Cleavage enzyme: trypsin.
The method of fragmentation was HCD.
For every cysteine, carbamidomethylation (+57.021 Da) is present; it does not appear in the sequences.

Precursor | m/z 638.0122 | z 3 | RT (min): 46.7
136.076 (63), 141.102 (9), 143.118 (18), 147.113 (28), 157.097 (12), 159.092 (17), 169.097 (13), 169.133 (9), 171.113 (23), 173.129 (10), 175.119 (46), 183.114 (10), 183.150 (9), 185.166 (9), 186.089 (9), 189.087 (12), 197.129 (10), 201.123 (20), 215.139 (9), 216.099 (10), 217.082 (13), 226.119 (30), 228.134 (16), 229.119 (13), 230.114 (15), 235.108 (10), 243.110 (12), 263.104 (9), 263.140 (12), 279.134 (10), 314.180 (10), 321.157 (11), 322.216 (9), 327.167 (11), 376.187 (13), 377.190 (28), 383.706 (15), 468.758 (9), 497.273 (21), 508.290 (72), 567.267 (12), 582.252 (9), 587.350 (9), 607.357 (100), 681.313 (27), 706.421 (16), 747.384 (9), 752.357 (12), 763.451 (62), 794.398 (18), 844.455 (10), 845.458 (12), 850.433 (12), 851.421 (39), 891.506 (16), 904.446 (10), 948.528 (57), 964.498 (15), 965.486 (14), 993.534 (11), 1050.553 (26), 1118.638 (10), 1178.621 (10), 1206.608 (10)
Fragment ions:
- 136.076: Y immonium
- 143.118: a2
- 157.097: internal-GV
- 171.113: b2
- 175.119: y1
- 186.089: internal-GGA
- 228.134: internal-NI
- 243.110: internal-GGAG
- 321.157: y2-NH3
- 508.290: y4
- 567.267: b5
- 607.357: y5
- 681.313: b6
- 706.421: y6
- 763.451: y7
- 794.398: b7
- 851.421: b8
- 891.506: y9
- 948.528: y10
- 964.498: b9
- 1118.638: y12
- 1206.608: b13
Suggested sequence: VAMQHNIGIGGAGVVGLYR
Posterior probability: 99%
Modifications: none
Formula: C84H138N26O23S
Error: -0.1 ppm
Matched intensity: 55%
Bond coverage: 12 of 18
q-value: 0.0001
Measured neutral mass: 1911.015 Da
Stretches of unproven order: V1-A2, M3-H5, G11-A12, G16-Y18